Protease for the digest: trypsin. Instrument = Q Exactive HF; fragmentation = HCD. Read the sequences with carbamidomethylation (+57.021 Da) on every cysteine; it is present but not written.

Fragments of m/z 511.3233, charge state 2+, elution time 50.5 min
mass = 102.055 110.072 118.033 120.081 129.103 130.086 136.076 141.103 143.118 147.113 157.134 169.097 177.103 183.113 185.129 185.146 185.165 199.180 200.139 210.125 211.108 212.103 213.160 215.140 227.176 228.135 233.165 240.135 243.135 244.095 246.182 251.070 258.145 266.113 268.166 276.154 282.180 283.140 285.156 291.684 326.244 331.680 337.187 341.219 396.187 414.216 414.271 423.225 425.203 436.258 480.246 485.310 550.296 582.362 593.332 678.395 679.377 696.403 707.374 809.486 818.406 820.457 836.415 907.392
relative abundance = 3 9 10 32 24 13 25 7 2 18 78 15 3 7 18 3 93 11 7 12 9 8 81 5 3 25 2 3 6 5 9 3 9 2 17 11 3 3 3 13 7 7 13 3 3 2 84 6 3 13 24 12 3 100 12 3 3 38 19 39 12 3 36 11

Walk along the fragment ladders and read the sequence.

The 2+ precursor ion, m/z 511.3233, has neutral mass 1020.632 Da.

y series, read from the C-terminus, starting from water plus a proton (19.018):
y1 147.113: +128.095 = K
y2 246.182: +99.069 = V
y4 414.271: +168.089 = a gap that fits A + P (order open)
y5 485.310: +71.039 = A
y6 582.362: +97.052 = P
y7 696.403: +114.041 = N
y8 809.486: +113.083 = L/I
Last y ion to whole peptide (MH+): 212.15 = a gap that fits L/I + V (order open)

We read the b series from the N-terminus, starting from a proton (1.007):
b2 213.160: +212.153 = a gap that fits L/I + V (order open)
b3 326.244: +113.084 = L/I

These steps get as far as <212.153>LNPA<168.089>VK, leaving the gaps open. Mass does not tell L from I, so L stands for either.

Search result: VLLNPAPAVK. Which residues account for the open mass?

- VL: calculated 212.152, observed 212.153
- PA: calculated 168.090, observed 168.089
Its calculated mass is 1020.633 Da, and the precursor gives 1020.632.

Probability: 99%
Explained peaks:
129.103,y1-H2O
130.086,y1-NH3
141.103,int PA-CO
147.113,y1
169.097,int PA
185.165,a2
199.180,int LL-CO
200.139,int LN-CO
212.103,int NP
213.160,b2
227.176,int LL
228.135,int LN
240.135,int APA
246.182,y2
268.166,int PAV
283.140,int NPA
291.684,y6++
326.244,b3
337.187,int PAPA
341.219,int LLN
414.271,y4
436.258,int PAPAV
485.310,y5
582.362,y6
679.377,y7-NH3
696.403,y7
809.486,y8
Apparently also in the isolation window: ALENLGFEK (2+), giving b2 185.129, y2 276.154, y3 423.225, y4 480.246, y5 593.332, y6 707.374, y7 836.415